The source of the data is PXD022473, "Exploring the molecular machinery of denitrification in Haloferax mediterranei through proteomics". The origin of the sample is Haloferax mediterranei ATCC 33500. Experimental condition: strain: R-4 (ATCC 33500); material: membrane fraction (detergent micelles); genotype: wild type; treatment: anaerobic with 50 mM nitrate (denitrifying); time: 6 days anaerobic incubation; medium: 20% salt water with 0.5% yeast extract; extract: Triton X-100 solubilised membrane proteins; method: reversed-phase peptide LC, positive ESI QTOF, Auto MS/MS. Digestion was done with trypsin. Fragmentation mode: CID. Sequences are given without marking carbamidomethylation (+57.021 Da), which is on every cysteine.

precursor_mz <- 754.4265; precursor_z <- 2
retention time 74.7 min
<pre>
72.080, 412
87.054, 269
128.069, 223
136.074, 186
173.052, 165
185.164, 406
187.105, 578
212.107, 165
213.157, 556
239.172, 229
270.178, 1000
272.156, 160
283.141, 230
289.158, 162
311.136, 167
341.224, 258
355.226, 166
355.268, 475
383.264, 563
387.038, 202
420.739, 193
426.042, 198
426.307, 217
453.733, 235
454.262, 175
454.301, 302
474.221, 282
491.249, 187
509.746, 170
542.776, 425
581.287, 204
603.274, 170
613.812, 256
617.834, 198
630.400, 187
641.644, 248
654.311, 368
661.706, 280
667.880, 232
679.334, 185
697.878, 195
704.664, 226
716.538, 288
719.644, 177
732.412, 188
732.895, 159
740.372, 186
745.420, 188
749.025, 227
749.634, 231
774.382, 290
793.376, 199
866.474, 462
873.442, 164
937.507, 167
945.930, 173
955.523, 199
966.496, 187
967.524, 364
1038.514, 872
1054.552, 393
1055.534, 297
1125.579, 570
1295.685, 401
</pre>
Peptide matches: {"LVGLASTIVYTAGSR": "99%"}
Calculated monoisotopic mass: 1506.8406 Da
Error: -1.4 ppm
Explained intensity: 43%
Bonds covered: 9 of 14
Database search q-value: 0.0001
Order not fixed by the main ion series: I8-V9, T11-R15
What each peak is: {"y5": 491.249, "y6": 654.311, "y8": 866.474, "y9": 967.524, "y10": 1054.552, "y11": 1125.579, "y13": 1295.685, "y14^2": 697.878, "b2": 213.157, "b3": 270.178, "b4": 383.264, "b5": 454.301, "y5-17": 474.221, "a2": 185.164, "a4": 355.268, "a5": 426.307, "prec-18^2": 745.420, "int. LAS": 272.156, "imm(V)": 72.080, "imm(Y)": 136.074}